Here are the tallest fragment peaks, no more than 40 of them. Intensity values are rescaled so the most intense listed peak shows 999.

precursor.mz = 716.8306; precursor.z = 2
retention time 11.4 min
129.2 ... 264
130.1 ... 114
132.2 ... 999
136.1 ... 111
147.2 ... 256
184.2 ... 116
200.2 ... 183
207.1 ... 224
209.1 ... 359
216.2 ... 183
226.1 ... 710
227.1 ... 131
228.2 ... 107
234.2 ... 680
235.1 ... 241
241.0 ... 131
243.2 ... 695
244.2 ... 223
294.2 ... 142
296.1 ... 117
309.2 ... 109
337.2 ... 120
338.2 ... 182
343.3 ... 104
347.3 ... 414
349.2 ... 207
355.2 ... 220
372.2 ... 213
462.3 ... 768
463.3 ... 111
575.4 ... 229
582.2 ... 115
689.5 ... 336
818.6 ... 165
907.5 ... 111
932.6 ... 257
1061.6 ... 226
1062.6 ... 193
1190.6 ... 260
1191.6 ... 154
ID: NQEENENIDLSK
Conf.: very high
Modified residues: none | Chemical formula: C57H93N17O26 | Monoisotopic mass: 1431.6478 Da | Error: -0.8 ppm | Measured neutral mass: 1431.647 Da | Residues whose order the peaks leave open: N1-Q2
Fragment ions: 129.2 [y1-H2O]; 147.2 [y1]; 216.2 [y2-H2O]; 226.1 [b2-NH3]; 234.2 [y2]; 243.2 [b2]; 347.3 [y3]; 355.2 [b3-NH3]; 372.2 [b3]; 462.3 [y4]; 463.3 [y4 iso1]; 575.4 [y5]; 689.5 [y6]; 818.6 [y7]; 932.6 [y8]; 1061.6 [y9]; 1062.6 [y9 iso1]; 1190.6 [y10]; 1191.6 [y10 iso1]

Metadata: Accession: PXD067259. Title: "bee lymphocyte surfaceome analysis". The specimen is from Apis mellifera. Sample details: material: hemocytes; extract: cell-surface tryptic shaving peptides. The peptides come from proteins digested with trypsin. Acquisition details: instrument Orbitrap Exploris 240, fragmentation HCD. Fragment m/z values are accurate only to about 0.5.